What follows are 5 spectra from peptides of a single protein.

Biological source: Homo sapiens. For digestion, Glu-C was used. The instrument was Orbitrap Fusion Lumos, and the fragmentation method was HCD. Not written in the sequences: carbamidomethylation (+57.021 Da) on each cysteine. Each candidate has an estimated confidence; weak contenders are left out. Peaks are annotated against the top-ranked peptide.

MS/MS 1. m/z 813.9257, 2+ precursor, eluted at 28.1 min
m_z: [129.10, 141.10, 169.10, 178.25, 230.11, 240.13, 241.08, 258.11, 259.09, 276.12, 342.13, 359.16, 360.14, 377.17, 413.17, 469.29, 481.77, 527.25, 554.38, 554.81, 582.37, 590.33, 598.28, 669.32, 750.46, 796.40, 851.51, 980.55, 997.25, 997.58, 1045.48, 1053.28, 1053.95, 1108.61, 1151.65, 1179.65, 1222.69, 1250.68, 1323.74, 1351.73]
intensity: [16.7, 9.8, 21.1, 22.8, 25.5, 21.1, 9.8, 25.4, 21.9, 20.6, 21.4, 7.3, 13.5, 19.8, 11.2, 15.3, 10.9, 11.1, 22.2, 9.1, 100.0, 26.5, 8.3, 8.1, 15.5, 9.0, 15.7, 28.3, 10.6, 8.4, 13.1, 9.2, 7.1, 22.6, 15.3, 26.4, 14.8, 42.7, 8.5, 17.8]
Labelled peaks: 141.10: int(PA-CO) | 169.10: int(PA) | 230.11: int(TQ) | 258.11: y2-H2O+ | 259.09: y2-NH3+ | 276.12: y2+ | 359.16: y3-H2O+ | 360.14: y3-NH3+ | 377.17: y3+ | 469.29: b4+ | 481.77: b9-H2O++ | 527.25: int(PATEQ) | 554.38: a5+ | 554.81: b10++ | 582.37: b5+ | 590.33: b11++ | 598.28: int(PATEQA) | 750.46: b7+ | 851.51: b8+ | 980.55: b9+ | 1045.48: y10+ | 1108.61: b10+ | 1151.65: a11+ | 1179.65: b11+ | 1222.69: a12+ | 1250.68: b12+ | 1323.74: a13+ | 1351.73: b13+
Best candidate: RQLALPATEQAATQE
Reliability: 99%

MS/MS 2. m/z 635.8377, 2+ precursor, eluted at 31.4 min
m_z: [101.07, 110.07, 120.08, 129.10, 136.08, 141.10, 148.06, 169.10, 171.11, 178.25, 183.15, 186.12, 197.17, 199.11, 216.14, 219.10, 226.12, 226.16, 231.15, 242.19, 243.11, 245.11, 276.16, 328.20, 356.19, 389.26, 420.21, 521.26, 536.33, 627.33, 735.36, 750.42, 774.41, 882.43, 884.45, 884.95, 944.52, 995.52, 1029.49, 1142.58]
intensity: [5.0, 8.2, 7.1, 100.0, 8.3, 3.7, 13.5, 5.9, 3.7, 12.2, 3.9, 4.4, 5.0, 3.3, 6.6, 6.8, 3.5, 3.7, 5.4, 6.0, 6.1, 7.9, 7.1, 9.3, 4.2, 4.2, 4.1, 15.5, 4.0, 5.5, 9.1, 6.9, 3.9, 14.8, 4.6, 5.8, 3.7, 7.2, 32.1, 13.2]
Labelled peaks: 120.08: imm. F | 148.06: y1+ | 242.19: b2+ | 276.16: y2+ | 389.26: b3+ | 420.21: y4+ | 521.26: y5+ | 536.33: b4+ | 627.33: prec-NH3++ | 735.36: y7+ | 750.42: b6+ | 882.43: y8+ | 995.52: b9+ | 1029.49: y9+ | 1142.58: y10+
Best candidate: KLFFVDTGSKE
Reliability: 99%

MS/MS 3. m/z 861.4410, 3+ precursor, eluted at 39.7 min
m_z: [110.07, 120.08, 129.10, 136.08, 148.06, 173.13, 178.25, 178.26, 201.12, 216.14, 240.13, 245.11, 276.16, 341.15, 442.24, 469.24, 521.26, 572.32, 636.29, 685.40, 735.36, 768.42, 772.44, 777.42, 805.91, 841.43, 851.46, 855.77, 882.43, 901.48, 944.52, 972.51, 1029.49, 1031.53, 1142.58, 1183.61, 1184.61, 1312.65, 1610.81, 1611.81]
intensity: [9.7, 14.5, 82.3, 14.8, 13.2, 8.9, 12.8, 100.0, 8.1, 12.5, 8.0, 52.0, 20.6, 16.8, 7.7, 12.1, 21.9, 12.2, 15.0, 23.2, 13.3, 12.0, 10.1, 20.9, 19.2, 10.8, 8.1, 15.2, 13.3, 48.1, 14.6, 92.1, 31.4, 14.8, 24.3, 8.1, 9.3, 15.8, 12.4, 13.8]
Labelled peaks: 120.08: imm. F | 148.06: y1+ | 173.13: int(LS-CO) | 201.12: int(LS) | 216.14: int(SK) | 276.16: y2+ | 341.15: int(PNE) | 442.24: b9-H2O++ | 469.24: int(PNEK) | 521.26: y5+ | 572.32: b6+ | 636.29: y6+ | 685.40: b7+ | 735.36: y7+ | 768.42: b15-H2O++ | 772.44: b8+ | 777.42: b15++ | 805.91: y14++ | 841.43: y15++ | 855.77: prec-NH3+++ | 882.43: y8+ | 901.48: b9+ | 944.52: a10+ | 972.51: b10+ | 1029.49: y9+ | 1031.53: b19++ | 1142.58: y10+ | 1183.61: b12+ | 1184.61: b12+ 13C | 1312.65: b13+ | 1610.81: y14+ | 1611.81: y14+ 13C
Best candidate: RTSGGLLSEAPNEKLFFVDTGSKE
Reliability: 99%

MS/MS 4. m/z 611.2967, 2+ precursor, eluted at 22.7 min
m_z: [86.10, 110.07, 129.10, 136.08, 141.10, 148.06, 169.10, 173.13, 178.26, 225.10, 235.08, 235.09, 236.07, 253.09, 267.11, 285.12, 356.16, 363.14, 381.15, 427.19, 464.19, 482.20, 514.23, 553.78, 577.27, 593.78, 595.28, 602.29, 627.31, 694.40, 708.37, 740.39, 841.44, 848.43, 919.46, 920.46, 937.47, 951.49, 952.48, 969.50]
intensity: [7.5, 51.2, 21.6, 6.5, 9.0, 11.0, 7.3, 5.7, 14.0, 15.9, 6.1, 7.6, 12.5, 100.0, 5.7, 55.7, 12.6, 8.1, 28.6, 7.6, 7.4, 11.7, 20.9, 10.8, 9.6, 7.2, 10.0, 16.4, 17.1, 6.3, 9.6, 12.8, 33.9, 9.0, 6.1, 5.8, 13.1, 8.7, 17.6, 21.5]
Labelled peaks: 86.10: imm. L/I | 110.07: imm. H | 148.06: y1+ | 225.10: a2+ | 235.08: b2-H2O+ | 253.09: b2+ | 267.11: y2-H2O+ | 285.12: y2+ | 356.16: y3+ | 363.14: b3-H2O+ | 381.15: b3+ | 427.19: y4+ | 464.19: b4-H2O+ | 482.20: b4+ | 514.23: y5+ | 553.78: y10++ | 577.27: b5-H2O+ | 595.28: b5+ | 602.29: prec-H2O++ | 627.31: y6+ | 708.37: b6+ | 740.39: y7+ | 841.44: y8+ | 848.43: b8-H2O+ | 919.46: b9-H2O+ | 920.46: b9-NH3+ | 937.47: b9+ | 951.49: y9-H2O+ | 952.48: y9-NH3+ | 969.50: y9+
Best candidate: DHQTLLSAAHE
Reliability: 99%

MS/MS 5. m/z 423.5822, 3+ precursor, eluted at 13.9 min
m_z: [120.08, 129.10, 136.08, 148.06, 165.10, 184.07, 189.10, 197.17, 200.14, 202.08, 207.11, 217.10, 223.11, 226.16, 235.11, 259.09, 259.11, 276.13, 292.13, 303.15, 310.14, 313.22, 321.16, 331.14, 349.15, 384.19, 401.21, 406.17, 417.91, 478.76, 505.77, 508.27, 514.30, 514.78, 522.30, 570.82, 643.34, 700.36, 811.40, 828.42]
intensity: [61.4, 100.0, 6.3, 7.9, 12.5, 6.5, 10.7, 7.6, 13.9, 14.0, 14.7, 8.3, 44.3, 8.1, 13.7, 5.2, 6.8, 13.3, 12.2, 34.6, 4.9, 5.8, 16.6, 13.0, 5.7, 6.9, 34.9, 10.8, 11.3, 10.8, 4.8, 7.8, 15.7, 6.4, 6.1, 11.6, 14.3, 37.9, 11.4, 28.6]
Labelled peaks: 148.06: y1+ | 313.22: b3+ | 384.19: y3-NH3+ | 401.21: y3+ | 417.91: prec-NH3+++ | 478.76: y8++ | 505.77: y9-NH3++ | 514.30: y4+ | 570.82: y10++ | 643.34: y5+ | 700.36: y6+ | 811.40: y7-NH3+ | 828.42: y7+
Best candidate: KLAKQGELPRE
Reliability: 99%

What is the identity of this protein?
Ribosome biogenesis protein NOP53 (NOP53, Q9NZM5).

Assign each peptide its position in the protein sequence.
RTSGGLLSEAPNEKLFFVDTGSKE (72-95), KLFFVDTGSKE (85-95), KLAKQGELPRE (154-164), DHQTLLSAAHE (253-263), RQLALPATEQAATQE (277-291).

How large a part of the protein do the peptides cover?
They cover 13% of the protein, 61 of its 478 residues.